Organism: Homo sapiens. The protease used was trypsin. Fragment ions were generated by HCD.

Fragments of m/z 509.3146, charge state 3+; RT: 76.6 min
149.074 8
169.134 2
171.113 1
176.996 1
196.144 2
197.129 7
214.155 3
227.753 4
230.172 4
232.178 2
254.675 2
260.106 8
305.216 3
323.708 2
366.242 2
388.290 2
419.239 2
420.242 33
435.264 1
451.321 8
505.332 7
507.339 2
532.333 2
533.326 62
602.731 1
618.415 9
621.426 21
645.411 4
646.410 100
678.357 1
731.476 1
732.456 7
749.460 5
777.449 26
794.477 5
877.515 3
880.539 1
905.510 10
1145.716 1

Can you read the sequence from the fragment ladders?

Precursor m/z 509.3146, charge 3+, neutral mass 1524.922 Da.

b series from the N-terminal end, starting value H+ (1.007):
b1 420.242: +419.235 = D with the terminal +304.21
b2 533.326: +113.084 = L/I
b3 646.410: +113.084 = L/I
b4 777.449: +131.039 = M
b5 905.510: +128.061 = Q
(MH+ - H2O) less the final b ion: 602.41 = a gap of unknown composition

What the steps support is (+304.21)-DLLMQ[602.41 Da]; they leave the rest open. L stands for leucine or isoleucine, which have the same mass.

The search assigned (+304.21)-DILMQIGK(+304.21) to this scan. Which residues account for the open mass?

Gap 602.41 -> IGK(+304.21) (602.408)
The peptide's calculated mass is 1524.919 Da.

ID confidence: very high
Annotated peaks: b3 at 646.410, b2 at 533.326, b1 at 420.242, b4 at 777.449, y3 at 621.426, b5 at 905.510, a3 at 618.415, int MQ at 260.106, y1 at 451.321, y4-NH3 at 732.456, a2 at 505.332, a4 at 749.460, a5 at 877.515, cleaved tag at 305.216, y2(2+) at 254.675, int IG at 171.113, y4-H2O at 731.476